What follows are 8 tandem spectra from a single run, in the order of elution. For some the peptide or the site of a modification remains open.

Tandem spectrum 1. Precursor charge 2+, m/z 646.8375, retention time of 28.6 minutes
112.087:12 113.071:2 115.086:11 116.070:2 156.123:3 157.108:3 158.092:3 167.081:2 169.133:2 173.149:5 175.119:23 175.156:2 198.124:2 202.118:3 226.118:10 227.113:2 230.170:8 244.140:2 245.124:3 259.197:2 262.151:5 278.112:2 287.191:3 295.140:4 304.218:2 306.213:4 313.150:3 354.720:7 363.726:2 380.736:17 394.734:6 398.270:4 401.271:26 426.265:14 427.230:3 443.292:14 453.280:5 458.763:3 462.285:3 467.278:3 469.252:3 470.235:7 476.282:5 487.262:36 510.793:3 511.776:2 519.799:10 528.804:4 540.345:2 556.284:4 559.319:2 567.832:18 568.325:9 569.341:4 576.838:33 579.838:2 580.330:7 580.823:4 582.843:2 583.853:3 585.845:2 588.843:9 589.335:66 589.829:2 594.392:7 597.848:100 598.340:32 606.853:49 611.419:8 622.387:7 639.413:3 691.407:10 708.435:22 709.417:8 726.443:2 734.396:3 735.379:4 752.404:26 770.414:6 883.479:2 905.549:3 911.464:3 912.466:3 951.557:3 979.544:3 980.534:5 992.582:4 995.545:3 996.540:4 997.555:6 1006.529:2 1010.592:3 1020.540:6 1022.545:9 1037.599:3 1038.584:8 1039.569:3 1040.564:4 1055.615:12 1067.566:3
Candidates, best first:
  (tmt)-GRPVS(ph)PQSR: fairly high, 95%
Modified residues: a TMT 6/10/11-plex tag on the N-terminus and phosphorylation on S5 | Precursor mass error: +0.3 ppm | Measured neutral mass: 1291.660 Da | Stretches of unproven order: P6-Q7
Peak identities:
R-NH3 immonium 112.09
y1-H2O 157.11
y1-NH3 158.09
y1 175.12
tag ion 230.17
y2-H2O 244.14
y2-NH3 245.12
a1 259.20
y2 262.15
b1 287.19
int(PQS-H2O) 295.14
int(PQS) 313.15
b5-H3PO4++ 354.72
b2-NH3 426.27
b2 443.29
b7-H3PO4++ 467.28
y4-H2O 469.25
y4-NH3 470.24
y4 487.26
b8-H3PO4++ 510.79
b3 540.35
y5-H3PO4 556.28
precursor-H3PO4++ 597.85
a4 611.42
b4-NH3 622.39
b4 639.41
b5-H3PO4 708.44
y7-H3PO4 752.40

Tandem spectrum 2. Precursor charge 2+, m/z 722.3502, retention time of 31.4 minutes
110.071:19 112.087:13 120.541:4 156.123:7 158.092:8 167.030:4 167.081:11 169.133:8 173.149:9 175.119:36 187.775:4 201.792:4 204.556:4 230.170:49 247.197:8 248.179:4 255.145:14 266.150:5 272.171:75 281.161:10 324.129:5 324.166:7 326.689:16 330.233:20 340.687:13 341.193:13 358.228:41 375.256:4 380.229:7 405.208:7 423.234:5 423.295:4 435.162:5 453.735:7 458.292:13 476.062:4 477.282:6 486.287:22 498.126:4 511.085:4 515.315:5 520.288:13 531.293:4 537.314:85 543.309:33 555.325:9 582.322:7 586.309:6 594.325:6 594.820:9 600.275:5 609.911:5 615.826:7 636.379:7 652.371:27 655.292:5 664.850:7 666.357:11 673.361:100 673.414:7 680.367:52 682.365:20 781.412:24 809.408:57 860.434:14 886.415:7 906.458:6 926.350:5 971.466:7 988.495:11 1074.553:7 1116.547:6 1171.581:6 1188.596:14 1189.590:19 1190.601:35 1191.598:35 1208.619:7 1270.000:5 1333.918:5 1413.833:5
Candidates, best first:
  (tmt)-QQGHEPVS(ph)PR: high, 99%
Modified residues: a TMT 6/10/11-plex tag on the N-terminus and phosphorylation on S8 | Precursor mass error: -0.8 ppm | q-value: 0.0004 | Measured neutral mass: 1442.686 Da | Stretches of unproven order: V7-S8
Peak identities:
H immonium 110.07
R-NH3 immonium 112.09
y1-NH3 158.09
y1 175.12
tag ion 230.17
y2-NH3 255.15
y2 272.17
int(GHE) 324.13
a1 330.23
y3-H3PO4 341.19
b1 358.23
b5++ 405.21
b6++ 453.74
a2 458.29
b2 486.29
a3 515.32
y5-H3PO4 537.31
b3 543.31
b9-H3PO4++ 586.31
a4 652.37
y6-H3PO4 666.36
precursor-H3PO4++ 673.36
b4 680.37
a5 781.41
b5 809.41
y8-H3PO4 860.43
b6 906.46
b7-NH3 988.50
b8-H3PO4 1074.55

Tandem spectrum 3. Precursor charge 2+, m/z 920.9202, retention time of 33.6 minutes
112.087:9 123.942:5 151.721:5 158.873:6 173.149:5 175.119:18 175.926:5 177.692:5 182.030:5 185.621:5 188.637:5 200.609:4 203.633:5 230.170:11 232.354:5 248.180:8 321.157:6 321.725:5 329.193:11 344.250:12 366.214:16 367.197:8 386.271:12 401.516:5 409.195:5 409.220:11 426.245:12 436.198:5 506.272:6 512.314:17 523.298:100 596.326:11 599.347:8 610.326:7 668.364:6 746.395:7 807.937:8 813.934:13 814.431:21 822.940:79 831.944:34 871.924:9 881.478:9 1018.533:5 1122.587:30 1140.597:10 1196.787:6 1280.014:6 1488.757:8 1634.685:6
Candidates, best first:
  (tmt)-RGSSAAAS(ph)PGS(ph)PPPGR: low, 40%
  (tmt)-RGS(ph)SAAASPGS(ph)PPPGR: very low, 25%
  (tmt)-RGSS(ph)AAASPGS(ph)PPPGR: very low, 15%
  (tmt)-RGS(ph)SAAAS(ph)PGSPPPGR: very low, 5%
  none of these: very low, 15%
Too few site-determining ions to place the modification firmly.
Measured neutral mass: 1839.826 Da
Peak identities for the leading candidate:
R-NH3 immonium 112.09
y1 175.12
tag ion 230.17
y3 329.19
b1 386.27
y4-NH3 409.22
y4 426.25
y5-NH3 506.27
b3-H2O 512.31
y5 523.30
b4-H2O 599.35
y8-H3PO4 746.40
precursor-H3PO4++ 871.92

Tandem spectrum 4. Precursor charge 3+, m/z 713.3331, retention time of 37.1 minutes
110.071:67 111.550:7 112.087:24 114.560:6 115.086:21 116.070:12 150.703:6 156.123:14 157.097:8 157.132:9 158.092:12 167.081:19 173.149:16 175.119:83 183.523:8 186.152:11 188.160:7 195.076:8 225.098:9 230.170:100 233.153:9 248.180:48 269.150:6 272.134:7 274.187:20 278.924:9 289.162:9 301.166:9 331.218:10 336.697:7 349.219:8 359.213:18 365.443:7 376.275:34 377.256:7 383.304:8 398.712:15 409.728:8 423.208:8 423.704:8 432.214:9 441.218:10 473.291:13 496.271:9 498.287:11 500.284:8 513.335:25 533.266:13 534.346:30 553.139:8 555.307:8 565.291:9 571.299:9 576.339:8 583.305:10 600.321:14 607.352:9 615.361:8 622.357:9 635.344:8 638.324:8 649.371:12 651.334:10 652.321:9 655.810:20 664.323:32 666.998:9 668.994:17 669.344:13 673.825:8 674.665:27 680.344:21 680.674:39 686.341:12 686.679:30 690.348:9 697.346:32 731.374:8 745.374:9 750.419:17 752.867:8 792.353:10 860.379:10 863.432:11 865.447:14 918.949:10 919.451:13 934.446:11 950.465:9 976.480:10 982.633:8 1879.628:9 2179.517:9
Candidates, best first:
  (tmt)-EHSNPS(ph)PSQDTDGTK(tmt): fairly high, 90%
  (tmt)-EHSNPSPS(ph)QDTDGTK(tmt): very low, 10%
Too few site-determining ions to place the modification firmly.
Modified residues: a TMT 6/10/11-plex tag on the N-terminus, phosphorylation on S6 and a TMT 6/10/11-plex tag on K15 | Precursor mass error: +2.1 ppm | Measured neutral mass: 2136.977 Da | Stretches of unproven order: P5-Q9, G13-T14
Peak identities for the leading candidate:
H immonium 110.07
tag ion 230.17
a1 331.22
b1 359.21
y1 376.28
b6-H3PO4++ 432.21
b2 496.27
y3 534.35
a3 555.31
b3-H2O 565.29
b3 583.31
y4 649.37
precursor-H3PO4+++ 680.67
b4 697.35
y5 750.42
y6 865.45
y7-NH3 976.48

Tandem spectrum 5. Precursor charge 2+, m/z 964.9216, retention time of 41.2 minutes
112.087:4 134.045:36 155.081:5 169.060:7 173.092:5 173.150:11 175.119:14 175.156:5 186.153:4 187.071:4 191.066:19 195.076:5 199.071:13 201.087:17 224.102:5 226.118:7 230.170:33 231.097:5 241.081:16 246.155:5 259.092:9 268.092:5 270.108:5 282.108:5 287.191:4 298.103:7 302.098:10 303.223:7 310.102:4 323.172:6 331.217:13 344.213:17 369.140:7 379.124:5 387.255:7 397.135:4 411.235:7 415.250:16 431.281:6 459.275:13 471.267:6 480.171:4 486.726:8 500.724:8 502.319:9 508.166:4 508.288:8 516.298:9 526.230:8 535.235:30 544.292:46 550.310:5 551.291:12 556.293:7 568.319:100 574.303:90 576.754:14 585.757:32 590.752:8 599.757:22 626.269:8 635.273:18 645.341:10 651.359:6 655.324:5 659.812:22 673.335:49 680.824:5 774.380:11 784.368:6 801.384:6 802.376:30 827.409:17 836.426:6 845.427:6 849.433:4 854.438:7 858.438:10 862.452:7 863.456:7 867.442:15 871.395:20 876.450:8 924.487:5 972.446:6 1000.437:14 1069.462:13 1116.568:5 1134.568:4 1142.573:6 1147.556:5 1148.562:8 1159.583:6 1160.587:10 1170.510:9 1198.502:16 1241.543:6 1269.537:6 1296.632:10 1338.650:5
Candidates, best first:
  (tmt)-TQDPSS(ph)PGTT(ph)PPQAR: low, 50%
  (tmt)-TQDPSSPGT(ph)T(ph)PPQAR: very low, 25%
  (tmt)-TQDPS(ph)SPGTT(ph)PPQAR: very low, 15%
Too few site-determining ions to place the modification firmly.
Measured neutral mass: 1927.829 Da
Peak identities for the leading candidate:
R-NH3 immonium 112.09
y1 175.12
tag ion 230.17
y2 246.16
a1 303.22
int(PPQ) 323.17
b1 331.22
a2 431.28
b2 459.28
y4 471.27
y5-NH3 551.29
b3-H2O 556.29
y5 568.32
b3 574.30
y6-H3PO4 651.36
b6-H3PO4 827.41

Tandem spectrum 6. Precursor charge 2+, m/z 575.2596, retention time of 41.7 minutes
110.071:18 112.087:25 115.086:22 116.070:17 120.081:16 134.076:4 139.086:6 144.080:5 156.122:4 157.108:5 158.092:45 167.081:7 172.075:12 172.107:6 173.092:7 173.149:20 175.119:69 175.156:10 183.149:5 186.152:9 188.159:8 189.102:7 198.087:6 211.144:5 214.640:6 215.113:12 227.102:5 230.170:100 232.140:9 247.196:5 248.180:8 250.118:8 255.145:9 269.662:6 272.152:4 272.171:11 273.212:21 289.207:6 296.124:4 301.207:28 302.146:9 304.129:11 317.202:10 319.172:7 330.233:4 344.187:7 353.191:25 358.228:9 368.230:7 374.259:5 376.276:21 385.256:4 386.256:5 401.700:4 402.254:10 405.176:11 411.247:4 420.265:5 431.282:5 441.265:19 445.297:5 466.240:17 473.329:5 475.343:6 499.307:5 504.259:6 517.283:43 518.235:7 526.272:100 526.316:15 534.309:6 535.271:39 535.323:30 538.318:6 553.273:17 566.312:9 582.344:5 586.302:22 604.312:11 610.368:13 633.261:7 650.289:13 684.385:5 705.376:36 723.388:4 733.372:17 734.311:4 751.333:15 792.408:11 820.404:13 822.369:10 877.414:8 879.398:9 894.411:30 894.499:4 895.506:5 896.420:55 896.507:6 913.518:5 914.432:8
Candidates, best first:
  (tmt)-ATDS(ph)FSGR: high, 98%
Modified residues: a TMT 6/10/11-plex tag on the N-terminus and phosphorylation on S4 | Precursor mass error: -1.7 ppm | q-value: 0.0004 | Measured neutral mass: 1148.505 Da | Stretches of unproven order: none
Peak identities:
R-NH3 immonium 112.09
F immonium 120.08
y1-H2O 157.11
y1-NH3 158.09
y1 175.12
y2-NH3 215.11
tag ion 230.17
y2 232.14
a1 273.21
b1 301.21
y3-NH3 302.15
y3 319.17
a2 374.26
b2 402.25
y4 466.24
b3 517.28
precursor-H3PO4++ 526.27
b4-H3PO4 586.30
y6-H3PO4 650.29
b5-H3PO4 733.37
y7-H3PO4 751.33
b6-H3PO4 820.40

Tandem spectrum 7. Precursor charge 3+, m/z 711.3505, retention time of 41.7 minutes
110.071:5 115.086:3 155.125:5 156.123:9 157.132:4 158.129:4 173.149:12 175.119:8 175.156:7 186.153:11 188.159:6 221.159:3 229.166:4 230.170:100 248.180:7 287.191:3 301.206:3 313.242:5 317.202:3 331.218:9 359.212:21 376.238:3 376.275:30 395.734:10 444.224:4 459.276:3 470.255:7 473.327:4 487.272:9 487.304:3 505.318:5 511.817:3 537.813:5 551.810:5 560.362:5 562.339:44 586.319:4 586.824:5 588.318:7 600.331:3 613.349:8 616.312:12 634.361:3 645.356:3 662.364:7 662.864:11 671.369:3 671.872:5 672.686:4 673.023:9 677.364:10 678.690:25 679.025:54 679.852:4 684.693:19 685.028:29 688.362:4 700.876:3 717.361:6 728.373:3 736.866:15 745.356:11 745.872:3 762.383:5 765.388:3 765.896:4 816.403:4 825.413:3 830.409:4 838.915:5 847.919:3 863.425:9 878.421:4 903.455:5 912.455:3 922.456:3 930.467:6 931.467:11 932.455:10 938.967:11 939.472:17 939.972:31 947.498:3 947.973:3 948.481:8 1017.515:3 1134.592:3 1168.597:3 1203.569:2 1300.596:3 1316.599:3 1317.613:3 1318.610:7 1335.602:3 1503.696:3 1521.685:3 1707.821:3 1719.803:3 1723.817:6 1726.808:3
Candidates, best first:
  (tmt)-EQEEK(tmt)S(ph)GEDGEK(tmt): high, 99%
Modified residues: a TMT 6/10/11-plex tag on the N-terminus, a TMT 6/10/11-plex tag on K5, phosphorylation on S6 and a TMT 6/10/11-plex tag on K12 | Precursor mass error: +0.3 ppm | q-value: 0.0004 | Measured neutral mass: 2131.030 Da | Stretches of unproven order: G7-E8
Peak identities:
tag ion 230.17
a1 331.22
b1 359.21
y1 376.28
a2 459.28
b2 487.27
y2-H2O 487.30
y2 505.32
b5++ 551.81
y3 562.34
b6-H3PO4++ 586.32
b6-H3PO4++ isotope 586.82
a3 588.32
b3 616.31
y8-H3PO4++ 645.36
y4 677.36
precursor-H3PO4+++ 678.69
precursor-H3PO4+++ isotope 679.03
a4 717.36
b9-H3PO4++ 736.87
b4 745.36
y6 863.43
y7-H3PO4 932.46

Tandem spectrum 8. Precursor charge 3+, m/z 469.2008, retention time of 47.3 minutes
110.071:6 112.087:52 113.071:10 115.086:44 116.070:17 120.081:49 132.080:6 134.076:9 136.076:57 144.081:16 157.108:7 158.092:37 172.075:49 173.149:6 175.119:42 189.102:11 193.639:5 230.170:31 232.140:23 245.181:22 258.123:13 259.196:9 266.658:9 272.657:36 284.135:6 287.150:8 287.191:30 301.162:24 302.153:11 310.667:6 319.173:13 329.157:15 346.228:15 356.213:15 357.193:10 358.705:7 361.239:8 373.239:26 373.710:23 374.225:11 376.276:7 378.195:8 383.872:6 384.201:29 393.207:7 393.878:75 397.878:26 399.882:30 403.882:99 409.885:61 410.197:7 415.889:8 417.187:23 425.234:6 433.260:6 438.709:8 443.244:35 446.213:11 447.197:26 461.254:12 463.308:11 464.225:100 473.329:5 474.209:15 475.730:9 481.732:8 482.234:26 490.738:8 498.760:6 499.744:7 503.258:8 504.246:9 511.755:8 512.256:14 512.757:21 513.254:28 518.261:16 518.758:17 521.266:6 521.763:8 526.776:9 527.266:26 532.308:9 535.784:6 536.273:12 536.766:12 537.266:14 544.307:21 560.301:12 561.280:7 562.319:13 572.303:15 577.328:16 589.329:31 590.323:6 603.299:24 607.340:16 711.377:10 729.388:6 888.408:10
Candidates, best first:
  (tmt)-GSS(ph)FRYS(ph)GR: fairly high, 85%
  (tmt)-GS(ph)SFRYS(ph)GR: very low, 10%
Too few site-determining ions to place the modification firmly.
Modified residues: a TMT 6/10/11-plex tag on the N-terminus, phosphorylation on S3 and phosphorylation on S7 | Precursor mass error: +1.0 ppm | Measured neutral mass: 1404.581 Da | Stretches of unproven order: S3-S7
Peak identities for the leading candidate:
R-NH3 immonium 112.09
F immonium 120.08
Y immonium 136.08
y1-H2O 157.11
y1-NH3 158.09
y1 175.12
tag ion 230.17
y2 232.14
a1 259.20
b1 287.19
y3-H3PO4 301.16
y5-H3PO4++ 310.67
a2 346.23
b2-H2O 356.21
b5-H3PO4++ 373.71
b2 374.23
y6-H3PO4++ 384.20
b3-H3PO4 443.24
y4-H3PO4 464.23
b4-H3PO4 590.32

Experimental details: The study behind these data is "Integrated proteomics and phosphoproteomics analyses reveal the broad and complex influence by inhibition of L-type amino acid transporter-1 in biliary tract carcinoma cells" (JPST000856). Sample: Homo sapiens. Sample details: strain: KKU-055; material: biliary tract cancer cells; extract: IMAC phosphopeptide enrichment. Proteins were cut into peptides with trypsin. Data were collected on Q Exactive.